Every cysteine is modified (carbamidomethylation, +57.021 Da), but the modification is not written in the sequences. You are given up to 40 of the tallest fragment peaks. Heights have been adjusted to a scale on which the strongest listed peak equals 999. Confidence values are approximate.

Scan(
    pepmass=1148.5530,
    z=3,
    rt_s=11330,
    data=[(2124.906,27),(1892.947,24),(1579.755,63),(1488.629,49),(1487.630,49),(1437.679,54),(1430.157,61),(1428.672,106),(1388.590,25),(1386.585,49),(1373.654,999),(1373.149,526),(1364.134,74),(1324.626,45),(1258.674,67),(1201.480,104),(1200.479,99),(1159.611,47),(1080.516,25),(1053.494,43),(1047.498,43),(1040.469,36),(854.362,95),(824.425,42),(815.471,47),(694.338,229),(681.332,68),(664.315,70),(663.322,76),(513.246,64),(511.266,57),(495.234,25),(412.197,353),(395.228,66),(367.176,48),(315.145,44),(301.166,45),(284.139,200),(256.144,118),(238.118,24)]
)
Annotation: 395.228 is y3, 412.197 is int. PWQ, 513.246 is int. TPWQ, 681.332 is b6-H2O, 694.338 is y6, 854.362 is y7, 1200.479 is y9, 1201.480 is y9+i, 1324.626 is y23^2, 1364.134 is y24-H2O^2, 1373.149 is y24^2, 1373.654 is y24^2+i, 1386.585 is y11, 1428.672 is y25-NH3^2, 1487.630 is y12, 1488.629 is y12+i, 2124.906 is y18
Ranking:
1) VSTPWQPPTVLLGHSQEVTSVCWCPSDFTK, 90%
Chemical formula: C154H231N39O47S2; Monoisotopic mass: 3442.6326 Da; Intensity explained: 70%; Source protein: Denticleless protein homolog (DTL, Q9NZJ0); Protein's organism: Homo sapiens; Order not fixed by the main ion series: V1-Q6, P8-L12, G13-V18, S20-V21, C22-W23, P25-D27, F28-K30

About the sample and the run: The sample was prepared from Homo sapiens. The sample: strain: LoVo. For digestion, trypsin was used. The experiment used HCD for fragmentation.